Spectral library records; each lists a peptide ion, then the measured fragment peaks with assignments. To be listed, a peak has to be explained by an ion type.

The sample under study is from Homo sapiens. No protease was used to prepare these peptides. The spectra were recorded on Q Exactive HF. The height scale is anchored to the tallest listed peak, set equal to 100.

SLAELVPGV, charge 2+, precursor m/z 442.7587
70.066:46 <imm P>; 72.082:15 <imm V>; 86.097:32 <imm L/I>; 155.082:20 <internal PG>; 173.129:23 <a2>;
175.108:5 <y2>; 201.088:10 <internal AE>; 201.124:10 <b2>; 243.135:3 <internal EL>; 254.150:5 <b3-H2O>;
272.161:100 <b3>; 314.172:18 <internal LAE>; 371.228:5 <y4>; 383.192:12 <b4-H2O>; 401.204:14 <b4>;
486.294:4 <a5>; 496.277:4 <b5-H2O>; 514.287:6 <b5>
Chance of being right: 99%